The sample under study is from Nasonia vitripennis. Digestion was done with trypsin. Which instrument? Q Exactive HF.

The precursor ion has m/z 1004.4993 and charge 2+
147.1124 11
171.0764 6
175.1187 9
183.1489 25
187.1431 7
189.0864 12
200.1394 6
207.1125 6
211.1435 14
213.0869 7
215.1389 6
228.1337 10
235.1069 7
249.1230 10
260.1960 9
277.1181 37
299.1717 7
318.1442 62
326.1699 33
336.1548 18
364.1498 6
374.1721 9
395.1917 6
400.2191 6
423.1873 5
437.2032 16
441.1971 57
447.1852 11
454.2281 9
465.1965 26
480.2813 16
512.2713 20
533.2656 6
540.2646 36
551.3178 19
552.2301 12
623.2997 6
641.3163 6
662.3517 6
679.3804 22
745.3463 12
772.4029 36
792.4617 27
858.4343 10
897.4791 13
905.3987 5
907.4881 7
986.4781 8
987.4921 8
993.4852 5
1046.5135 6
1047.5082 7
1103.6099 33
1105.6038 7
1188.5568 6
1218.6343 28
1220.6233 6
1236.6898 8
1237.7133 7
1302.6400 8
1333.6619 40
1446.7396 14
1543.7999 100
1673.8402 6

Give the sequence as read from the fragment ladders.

Neutral precursor mass: 2006.984 Da, from m/z 1004.4993 at charge 2+.

Here is the y series, read from the C-terminus and starting from water plus a proton (19.018):
y1 147.1124: +128.0946 = K
y2 260.1960: +113.0836 = L/I
y4 480.2813: +220.0853 = tentatively G + Y, order unknown
y5 551.3178: +71.0365 = A
y6 679.3804: +128.0626 = Q
y7 792.4617: +113.0813 = L/I
y8 907.4881: +115.0264 = D
y10 1103.6099: +196.1218 = tentatively P + V, order unknown
y11 1218.6343: +115.0244 = D
y12 1333.6619: +115.0276 = D
y13 1446.7396: +113.0777 = L/I
y14 1543.7999: +97.0603 = P
Gap from the last y ion to MH+: 464.19 = residues not identified by this step

Reading from the N-terminal end, the b series starts at a proton (1.007):
b2 189.0864: +188.0791 = tentatively G + M, or S + T, order unknown
b3 336.1548: +147.0684 = F
b4 465.1965: +129.0417 = E

From these steps alone: <gap 188.0791>FEPLDD<gap 196.1218>DLQA<gap 220.0853>LK. Leu and Ile weigh the same, so both are written L.

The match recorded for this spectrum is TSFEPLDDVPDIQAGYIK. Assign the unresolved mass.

188.0791 = TS (calculated 188.080)
196.1218 = VP (calculated 196.121)
220.0853 = GY (calculated 220.085)
Its calculated mass is 2006.984 Da, and the precursor gives 2006.984.

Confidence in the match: high
Peak assignments: y1 147.11, b2-H2O 171.08, internal-PL-CO 183.15, b2 189.09, internal-SF-CO 207.11, internal-PL 211.14, internal-PD 213.09, internal-SF 235.11, internal-FE-CO 249.12, y2 260.20, internal-FE 277.12, b3-H2O 318.14, internal-PLD 326.17, b3 336.15, internal-SFE 364.15, internal-FEP 374.17, a4 437.20, internal-PLDD 441.20, b4-H2O 447.19, internal-PDIQ 454.23, b4 465.20, y4 480.28, internal-PLDDV 540.26, y5 551.32, y6-NH3 662.35, y6 679.38, y14++ 772.40, y7 792.46, y8 907.49, y10 1103.61, y11 1218.63, y12 1333.66, y13 1446.74, y14 1543.80